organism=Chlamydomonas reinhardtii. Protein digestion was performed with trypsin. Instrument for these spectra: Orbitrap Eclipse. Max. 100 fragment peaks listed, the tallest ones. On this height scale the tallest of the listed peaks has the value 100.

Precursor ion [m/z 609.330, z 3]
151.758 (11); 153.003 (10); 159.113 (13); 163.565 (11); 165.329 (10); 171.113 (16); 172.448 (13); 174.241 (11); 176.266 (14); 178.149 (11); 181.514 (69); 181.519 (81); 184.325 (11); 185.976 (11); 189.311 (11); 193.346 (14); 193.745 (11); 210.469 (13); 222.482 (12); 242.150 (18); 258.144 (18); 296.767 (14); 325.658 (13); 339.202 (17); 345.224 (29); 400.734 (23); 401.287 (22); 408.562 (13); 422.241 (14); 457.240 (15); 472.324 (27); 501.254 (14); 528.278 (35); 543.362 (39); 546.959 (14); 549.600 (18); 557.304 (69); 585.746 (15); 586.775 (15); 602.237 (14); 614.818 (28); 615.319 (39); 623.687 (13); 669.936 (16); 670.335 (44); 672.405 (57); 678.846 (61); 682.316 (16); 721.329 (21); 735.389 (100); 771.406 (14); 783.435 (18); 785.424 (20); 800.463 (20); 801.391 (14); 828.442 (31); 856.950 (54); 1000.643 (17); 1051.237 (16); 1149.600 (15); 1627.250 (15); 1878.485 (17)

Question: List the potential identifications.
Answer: LGSVLQVQNSKDPDGLR (prob. 99%)

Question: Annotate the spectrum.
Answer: 735.389 = y13^2, 557.304 = y5, 678.846 = y12^2, 856.950 = y16^2, 670.335 = y12-NH3^2, 615.319 = y11^2 iso1, 828.442 = y15^2, 345.224 = y3, 614.818 = y11^2, 258.144 = b3, 339.202 = b4-H2O, 171.113 = b2, 501.254 = y9^2

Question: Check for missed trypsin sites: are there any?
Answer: 1, namely after K11.

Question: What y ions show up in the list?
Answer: y3, y5, y9, y11, y12, y13, y15 and y16.